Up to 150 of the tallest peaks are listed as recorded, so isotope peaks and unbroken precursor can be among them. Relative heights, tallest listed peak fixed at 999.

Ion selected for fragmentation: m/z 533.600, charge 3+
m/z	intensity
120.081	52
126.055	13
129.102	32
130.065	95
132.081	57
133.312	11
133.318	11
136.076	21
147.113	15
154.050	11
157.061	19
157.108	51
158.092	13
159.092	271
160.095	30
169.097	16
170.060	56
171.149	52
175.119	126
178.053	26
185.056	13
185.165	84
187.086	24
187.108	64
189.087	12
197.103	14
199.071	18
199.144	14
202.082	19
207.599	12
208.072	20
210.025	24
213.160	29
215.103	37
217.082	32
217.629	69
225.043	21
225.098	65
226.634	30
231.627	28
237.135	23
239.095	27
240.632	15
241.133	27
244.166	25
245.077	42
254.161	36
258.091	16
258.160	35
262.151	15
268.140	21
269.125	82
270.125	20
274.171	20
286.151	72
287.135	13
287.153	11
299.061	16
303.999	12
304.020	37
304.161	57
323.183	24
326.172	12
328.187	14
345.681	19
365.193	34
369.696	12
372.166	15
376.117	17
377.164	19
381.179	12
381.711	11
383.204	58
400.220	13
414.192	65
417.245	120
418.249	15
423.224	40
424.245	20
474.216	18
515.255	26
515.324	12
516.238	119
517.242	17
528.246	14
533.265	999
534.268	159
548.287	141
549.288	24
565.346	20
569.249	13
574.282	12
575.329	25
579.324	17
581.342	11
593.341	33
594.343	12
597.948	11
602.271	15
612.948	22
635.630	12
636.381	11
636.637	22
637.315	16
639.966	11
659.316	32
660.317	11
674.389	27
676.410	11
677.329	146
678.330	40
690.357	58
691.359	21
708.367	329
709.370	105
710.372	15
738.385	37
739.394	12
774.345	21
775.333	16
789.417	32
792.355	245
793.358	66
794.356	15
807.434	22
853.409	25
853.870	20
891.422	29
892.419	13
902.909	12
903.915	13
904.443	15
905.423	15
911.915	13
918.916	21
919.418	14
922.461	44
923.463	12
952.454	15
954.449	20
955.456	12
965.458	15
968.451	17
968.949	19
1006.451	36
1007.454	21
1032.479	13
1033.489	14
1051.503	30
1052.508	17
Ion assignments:
175.119,y1
304.161,y2
417.245,y3
548.287,y4
677.329,y5
792.355,y6
891.422,y7
1006.451,y8
286.151,b2
383.204,b3
240.632,b4^2+
593.341,b5
708.367,b6
807.434,b7
922.461,b8
1051.503,b9
157.108,y1-H2O
158.092,y1-NH3
287.135,y2-NH3
400.220,y3-NH3
659.316,y5-H2O
774.345,y6-H2O
775.333,y6-NH3
268.140,b2-H2O
269.125,b2-NH3
365.193,b3-H2O
231.627,b4-H2O^2+
575.329,b5-H2O
690.357,b6-H2O
345.681,b6-H2O^2+
1033.489,b9-H2O
565.346,a5
187.108,int(DV-CO)
215.103,int(DV)
217.082,int(DE-CO)
245.077,int(DE)
254.161,int(RP)
326.172,int(PLD)
328.187,int(LDV)
376.117,int(DEM)
423.224,int(PPLD)
637.315,int(PPLDVD)
287.153,b2 iso1
418.249,y3 iso1
549.288,y4 iso1
594.343,b5 iso1
660.317,y5-H2O iso1
678.330,y5 iso1
691.359,b6-H2O iso1
709.370,b6 iso1
710.372,b6 iso2
793.358,y6 iso1
794.356,y6 iso2
892.419,y7 iso1
923.463,b8 iso1
1007.454,y8 iso1
1052.508,b9 iso1
Call: ERPPLDVDEMLER - 99%
Modifications: none
Chemical formula: C67H111N19O24S
Explained intensity: 43%
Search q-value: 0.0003
Source protein: NACHT, LRR and PYD domains-containing protein 2 (NLRP2, Q9NX02)
Neutral mass: 1597.778 Da

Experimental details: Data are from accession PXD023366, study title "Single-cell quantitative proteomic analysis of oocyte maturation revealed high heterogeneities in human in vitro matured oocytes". Sample species: Homo sapiens. Digestion: trypsin. The instrument was Q Exactive HF, and the fragmentation method was HCD.